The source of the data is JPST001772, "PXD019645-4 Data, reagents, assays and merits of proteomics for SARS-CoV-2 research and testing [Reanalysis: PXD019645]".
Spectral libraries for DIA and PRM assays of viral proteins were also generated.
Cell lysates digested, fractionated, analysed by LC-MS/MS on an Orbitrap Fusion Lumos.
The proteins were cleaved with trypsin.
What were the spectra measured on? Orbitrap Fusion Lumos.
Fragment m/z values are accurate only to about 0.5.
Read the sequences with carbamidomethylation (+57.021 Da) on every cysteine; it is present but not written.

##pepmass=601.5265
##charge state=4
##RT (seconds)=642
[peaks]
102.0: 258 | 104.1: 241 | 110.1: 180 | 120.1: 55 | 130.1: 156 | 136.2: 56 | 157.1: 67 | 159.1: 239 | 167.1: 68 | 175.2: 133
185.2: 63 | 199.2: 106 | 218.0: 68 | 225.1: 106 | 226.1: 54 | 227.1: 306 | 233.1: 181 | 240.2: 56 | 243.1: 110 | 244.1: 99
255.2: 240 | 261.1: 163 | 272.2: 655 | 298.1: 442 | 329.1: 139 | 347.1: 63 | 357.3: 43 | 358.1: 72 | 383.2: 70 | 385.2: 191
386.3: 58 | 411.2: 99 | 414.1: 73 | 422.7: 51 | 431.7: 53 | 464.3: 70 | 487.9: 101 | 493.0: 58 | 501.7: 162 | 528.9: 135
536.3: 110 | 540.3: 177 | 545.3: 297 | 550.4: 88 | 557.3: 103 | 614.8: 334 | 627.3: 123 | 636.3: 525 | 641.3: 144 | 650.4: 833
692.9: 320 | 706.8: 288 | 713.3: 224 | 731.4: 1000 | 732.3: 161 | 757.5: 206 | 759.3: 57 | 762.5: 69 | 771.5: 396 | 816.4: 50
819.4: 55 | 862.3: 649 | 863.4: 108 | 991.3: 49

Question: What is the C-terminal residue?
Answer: R, that is, arginine.

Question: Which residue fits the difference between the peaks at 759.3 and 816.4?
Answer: The observed gap, 57.1, agrees with the residue mass of glycine (G), 57.0.

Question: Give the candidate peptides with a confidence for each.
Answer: HSNKYEGWPEALEMEGCIPR, 99%

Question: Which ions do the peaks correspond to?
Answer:
mz,ion
175.2,y1
272.2,y2
385.2,y3
545.3,y4
731.4,y6
862.3,y7
431.7,y7++
991.3,y8
225.1,b2
759.3,b6
816.4,b7
501.7,b8++
550.4,b9++
614.8,b10++
650.4,b11++
706.8,b12++
771.5,b13++
157.1,y1-H2O
255.2,y2-NH3
713.3,y6-H2O
641.3,b11-H2O++
762.5,b13-H2O++
104.1,imm(M)
110.1,imm(H)
159.1,imm(W)
386.3,y3 isotope
732.3,y6 isotope
863.4,y7 isotope

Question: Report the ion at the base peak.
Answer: m/z 731.4 represents y6, namely the last 6 residues (EGCIPR), charge 1+.

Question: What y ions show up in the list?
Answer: y1, y2, y3, y4, y6, y7 and y8.

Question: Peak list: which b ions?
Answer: b2, b6, b7, b8, b9, b10, b11, b12 and b13.